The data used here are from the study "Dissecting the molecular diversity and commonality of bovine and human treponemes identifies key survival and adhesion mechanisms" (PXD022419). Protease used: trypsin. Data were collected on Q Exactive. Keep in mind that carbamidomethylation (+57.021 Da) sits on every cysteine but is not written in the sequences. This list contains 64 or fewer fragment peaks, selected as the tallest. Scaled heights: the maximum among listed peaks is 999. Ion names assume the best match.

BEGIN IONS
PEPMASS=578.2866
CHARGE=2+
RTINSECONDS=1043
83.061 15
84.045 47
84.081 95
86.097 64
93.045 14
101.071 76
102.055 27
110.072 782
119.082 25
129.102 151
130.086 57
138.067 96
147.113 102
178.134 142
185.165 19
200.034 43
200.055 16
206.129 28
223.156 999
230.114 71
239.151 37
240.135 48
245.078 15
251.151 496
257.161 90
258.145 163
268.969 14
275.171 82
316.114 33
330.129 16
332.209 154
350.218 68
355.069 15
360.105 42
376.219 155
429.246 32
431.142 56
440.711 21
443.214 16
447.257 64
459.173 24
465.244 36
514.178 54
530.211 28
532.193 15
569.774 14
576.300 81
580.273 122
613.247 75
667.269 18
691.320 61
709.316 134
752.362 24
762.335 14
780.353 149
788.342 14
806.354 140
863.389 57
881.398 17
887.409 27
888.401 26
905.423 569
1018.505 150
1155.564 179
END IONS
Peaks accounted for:
mz,ion
147.113,y1 +K
275.171,y2 +Q
376.219,y3 +T
447.257,y4 +A
576.300,y5 +E
691.320,y6 +D
806.354,y7 +D
905.423,y8 +V
1018.505,y9 +I
251.151,b2 +HI
350.218,b3 +V
465.244,b4 +D
580.273,b5 +D
709.316,b6 +E
780.353,b7 +A
881.398,b8 +T
129.102,y1-18
130.086,y1-17
257.161,y2-18
258.145,y2-17
429.246,y4-18
788.342,y7-18
887.409,y8-18
888.401,y8-17
332.209,b3-18
863.389,b8-18
223.156,a2
752.362,a7
569.774,precursor-17^2
1155.564,precursor
230.114,internal TQ
245.078,internal DE
316.114,internal DEA
330.129,internal VDD
360.105,internal DDE
431.142,internal DDEA
443.214,internal IVDD
459.173,internal VDDE
84.045,immonium E-18
84.081,immonium K-17
86.097,immonium L/I
101.071,immonium Q
102.055,immonium E
110.072,immonium H
Potential peptides:
#1 HIVDDEATQK 0.99
PTMs: none
Chemical formula: C48H78N14O19
Mass error: +1.6 ppm
Bonds covered: 9 of 9
From protein: Protein translocase subunit SecD (secD, A0A0B7H0V4)
Observed mass: 1154.559 Da
Peptide ends: one end was not made by the enzyme